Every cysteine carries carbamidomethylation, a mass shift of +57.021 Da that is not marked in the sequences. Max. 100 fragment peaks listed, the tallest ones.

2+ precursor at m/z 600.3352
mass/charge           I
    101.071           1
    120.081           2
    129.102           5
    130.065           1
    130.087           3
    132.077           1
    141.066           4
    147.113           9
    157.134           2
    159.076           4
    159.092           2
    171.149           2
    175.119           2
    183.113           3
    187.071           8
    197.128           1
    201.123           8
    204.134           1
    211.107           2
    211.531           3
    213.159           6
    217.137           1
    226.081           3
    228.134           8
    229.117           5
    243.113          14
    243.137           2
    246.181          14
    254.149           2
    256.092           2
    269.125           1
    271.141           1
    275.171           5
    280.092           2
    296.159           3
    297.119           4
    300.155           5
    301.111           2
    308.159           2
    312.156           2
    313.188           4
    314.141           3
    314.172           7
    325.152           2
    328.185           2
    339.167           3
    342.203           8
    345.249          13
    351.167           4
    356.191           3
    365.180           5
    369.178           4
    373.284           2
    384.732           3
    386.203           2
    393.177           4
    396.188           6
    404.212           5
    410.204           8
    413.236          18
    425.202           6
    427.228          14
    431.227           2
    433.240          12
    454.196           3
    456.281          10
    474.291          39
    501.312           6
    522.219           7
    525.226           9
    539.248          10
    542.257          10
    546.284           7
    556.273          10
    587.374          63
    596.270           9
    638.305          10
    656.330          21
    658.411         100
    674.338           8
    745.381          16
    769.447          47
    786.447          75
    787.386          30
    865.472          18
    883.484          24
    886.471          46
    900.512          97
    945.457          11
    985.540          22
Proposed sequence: ADLNQAIEVVK
Conf.: 99%
Other contenders: none
Modified residues: none
Monoisotopic mass: 1198.6558 Da
Error: +0.1 ppm
Backbone bonds with an ion: 8 of 10
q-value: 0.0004
Observed mass: 1198.656 Da
Stretches of unproven order: A1-D2, N4-Q5
Peak identities: {"147.113": "y1+ +K", "246.181": "y2+ +V", "345.249": "y3+ +V", "474.291": "y4+ +E", "587.374": "y5+ +I", "658.411": "y6+ +A", "900.512": "y8+ +NQ", "187.071": "b2+ +AD", "300.155": "b3+ +L", "542.257": "b5+ +NQ", "129.102": "y1-H2O+", "130.087": "y1-NH3+", "456.281": "y4-H2O+", "769.447": "y7-NH3+", "384.732": "y7-H2O++", "883.484": "y8-NH3+", "396.188": "b4-H2O+", "525.226": "b5-NH3+", "596.270": "b6-NH3+", "159.076": "a2+", "201.123": "int. DL-CO", "228.134": "int. LN", "229.117": "int. DL", "296.159": "int. AIE-H2O", "313.188": "int. QAI", "314.172": "int. AIE", "328.185": "int. EVV", "342.203": "int. IEV", "356.191": "int. LNQ", "413.236": "int. AIEV", "427.228": "int. LNQA", "101.071": "imm. Q"}

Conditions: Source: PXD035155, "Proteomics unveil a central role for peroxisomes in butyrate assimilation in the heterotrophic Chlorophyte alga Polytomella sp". Organism of origin: Polytomella sp. SAG 198.80. Sample details: strain: SAG 198.80; material: cells; medium: HAP medium with acetate (1 gC/L); time: exponential growth phase. Protein digestion was performed with trypsin. Recorded on Q Exactive HF.